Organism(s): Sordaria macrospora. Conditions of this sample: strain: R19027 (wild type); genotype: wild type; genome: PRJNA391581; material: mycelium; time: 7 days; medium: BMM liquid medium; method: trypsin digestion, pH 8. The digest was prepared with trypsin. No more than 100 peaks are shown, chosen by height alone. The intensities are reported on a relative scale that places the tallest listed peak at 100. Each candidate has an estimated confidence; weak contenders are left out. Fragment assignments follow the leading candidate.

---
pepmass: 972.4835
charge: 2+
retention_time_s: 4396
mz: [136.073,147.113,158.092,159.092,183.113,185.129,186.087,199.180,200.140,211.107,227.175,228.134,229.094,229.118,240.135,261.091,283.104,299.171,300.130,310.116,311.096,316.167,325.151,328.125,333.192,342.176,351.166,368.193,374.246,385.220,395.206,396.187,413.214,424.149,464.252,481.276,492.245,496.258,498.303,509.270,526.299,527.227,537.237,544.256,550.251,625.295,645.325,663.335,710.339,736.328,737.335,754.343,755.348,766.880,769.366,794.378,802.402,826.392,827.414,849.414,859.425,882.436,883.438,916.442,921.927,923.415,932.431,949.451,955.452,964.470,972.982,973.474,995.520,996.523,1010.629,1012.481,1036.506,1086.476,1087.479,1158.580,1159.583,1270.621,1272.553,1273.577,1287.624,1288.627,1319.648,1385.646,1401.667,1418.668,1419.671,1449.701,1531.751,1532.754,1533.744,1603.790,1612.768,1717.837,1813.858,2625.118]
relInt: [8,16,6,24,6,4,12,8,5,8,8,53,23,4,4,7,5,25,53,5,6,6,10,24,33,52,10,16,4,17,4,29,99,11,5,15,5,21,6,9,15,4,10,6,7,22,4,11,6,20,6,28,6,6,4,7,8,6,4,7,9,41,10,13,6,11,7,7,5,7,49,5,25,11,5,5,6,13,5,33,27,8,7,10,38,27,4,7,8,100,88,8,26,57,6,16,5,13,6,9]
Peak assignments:
y1 +K: 147.11
y2 +W: 333.19
y3 +Y: 496.26
y4 +E: 625.30
y5 +E: 754.34
y6 +K: 882.44
y7 +I: 995.52
y8 +Y: 1158.58
y9 +E: 1287.62
y10 +M: 1418.67
y11 +I: 1531.75
b2 +IN: 228.13
b3 +N: 342.18
b4 +A: 413.21
b5 +I: 526.30
b8 +MEY: 949.45
y2-NH3: 316.17
y5-H2O: 736.33
y14-NH3: 1813.86
b2-NH3: 211.11
b3-NH3: 325.15
b4-H2O: 395.21
b4-NH3: 396.19
b5-NH3: 509.27
a2: 200.14
a4: 385.22
a5: 498.30
int NA-CO: 158.09
int AI: 185.13
int NA: 186.09
int NN: 229.09
int ME: 261.09
int NAI: 299.17
int NNA: 300.13
int IMEY: 537.24
int KEEY: 550.25
Imm-W: 159.09
y5-H2O 13C: 737.34
y5 13C: 755.35
y6 13C: 883.44
y7 13C: 996.52
y8 13C: 1159.58
y9 13C: 1288.63
y10 13C: 1419.67
Ranking:
* INNAIMEYIKEEYWK (99%)
Modified residues: none | Elemental formula: C90H134N20O26S | Theoretical neutral mass: 1942.9499 Da | From protein: threonine--tRNA ligase (SMACR_03505, A0A8S8ZFC1) | Residues: 351-365 | Taxon: Sordaria macrospora | Order taken from the database: I1-N2